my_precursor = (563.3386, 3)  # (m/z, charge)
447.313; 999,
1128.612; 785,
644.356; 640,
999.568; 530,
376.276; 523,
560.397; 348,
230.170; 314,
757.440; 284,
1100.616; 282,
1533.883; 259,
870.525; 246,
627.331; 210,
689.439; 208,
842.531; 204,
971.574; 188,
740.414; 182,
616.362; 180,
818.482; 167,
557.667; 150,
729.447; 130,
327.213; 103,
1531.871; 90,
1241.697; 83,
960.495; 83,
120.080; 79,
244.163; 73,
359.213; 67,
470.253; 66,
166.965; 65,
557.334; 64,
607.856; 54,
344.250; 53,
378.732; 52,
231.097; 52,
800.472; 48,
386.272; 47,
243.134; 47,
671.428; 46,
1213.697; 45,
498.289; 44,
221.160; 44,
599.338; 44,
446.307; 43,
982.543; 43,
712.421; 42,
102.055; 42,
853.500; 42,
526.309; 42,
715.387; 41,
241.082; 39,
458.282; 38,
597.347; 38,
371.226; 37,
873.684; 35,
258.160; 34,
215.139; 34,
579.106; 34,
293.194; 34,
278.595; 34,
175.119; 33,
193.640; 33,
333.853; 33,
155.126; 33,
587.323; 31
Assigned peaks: 447.313 [y2], 1128.612 [b7], 644.356 [b3], 999.568 [b6], 376.276 [y1], 560.397 [y3], 230.170 [intact tag], 757.440 [b4], 1100.616 [a7], 870.525 [b5], 627.331 [b3-NH3], 689.439 [y4], 842.531 [a5], 971.574 [a6], 740.414 [b4-NH3], 616.362 [a3], 818.482 [y5], 557.667 [parent-NH3 3+], 729.447 [a4], 1241.697 [b8], 557.334 [parent-H2O 3+], 800.472 [y5-H2O], 386.272 [b1], 243.134 [internal EI], 671.428 [y4-H2O], 1213.697 [a8], 498.289 [b2-NH3], 982.543 [b6-NH3], 102.055 [Imm-E], 853.500 [b5-NH3], 258.160 [b2 2+], 215.139 [internal EI-CO], 193.640 [b1 2+]
Best match: (tmt)-REEILEEIAK(tmt) 99%
Monoisotopic mass: 1686.9922 Da; Mass error: +1.1 ppm; Backbone bonds with an ion: 9 of 9; From protein: RNA-binding protein 47 (RBM47, Q9XSR3); Taxon: Canis lupus; Precursor neutral mass: 1686.994 Da; Order not shown by the fragments: none

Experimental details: Sample organism: Canis lupus familiaris. Sample conditions: strain: MDCK-II. Protein digestion was performed with trypsin. Run on Orbitrap Fusion Lumos.